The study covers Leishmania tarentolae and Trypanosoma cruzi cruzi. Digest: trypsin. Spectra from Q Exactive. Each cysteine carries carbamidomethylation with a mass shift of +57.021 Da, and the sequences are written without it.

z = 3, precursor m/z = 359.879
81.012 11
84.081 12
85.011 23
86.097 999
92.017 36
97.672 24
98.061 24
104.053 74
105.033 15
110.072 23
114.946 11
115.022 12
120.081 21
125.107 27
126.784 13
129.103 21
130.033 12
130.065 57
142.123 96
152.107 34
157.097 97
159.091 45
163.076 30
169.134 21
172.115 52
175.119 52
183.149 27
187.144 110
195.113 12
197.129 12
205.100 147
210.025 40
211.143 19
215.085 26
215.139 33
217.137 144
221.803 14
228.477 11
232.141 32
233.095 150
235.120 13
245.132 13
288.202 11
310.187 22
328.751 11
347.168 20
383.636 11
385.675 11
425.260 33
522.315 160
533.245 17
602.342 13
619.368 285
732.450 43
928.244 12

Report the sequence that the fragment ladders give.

Precursor m/z = 359.879, charge = 3+, neutral mass = 1076.615 Da.

y series, C-terminal residue first, counted from water plus a proton (19.018):
y1 175.119: +156.101 = R
y2 288.202: +113.083 = L/I
y3 425.260: +137.058 = H
y4 522.315: +97.055 = P
y5 619.368: +97.053 = P
y6 732.450: +113.082 = L/I
MH+ exceeds the last y ion by 345.17, corresponding to a gap of unknown composition

These singly charged ions give only part of the sequence: (345.17 Da)LPPHLR. I and L are not distinguished.

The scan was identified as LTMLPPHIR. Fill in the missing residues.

LTM weighs 345.172, for the gap of 345.17.
Peptide mass: 1076.616 Da (calculated).

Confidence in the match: secure, 99%
Marked peaks: y1 175.12; y2 288.20; y3 425.26; y4 522.32; y5 619.37; y5++ 310.19; y6 732.45; b2 215.14; y5-NH3 602.34; b2-H2O 197.13; a2 187.14; int. LP-CO 183.15; int. PP 195.11; int. TM-CO 205.10; int. LP 211.14; int. TM-H2O 215.09; int. ML-CO 217.14; int. TM 233.10; int. PH 235.12; int. ML 245.13; imm(L/I) 86.10; imm(M) 104.05; imm(H) 110.07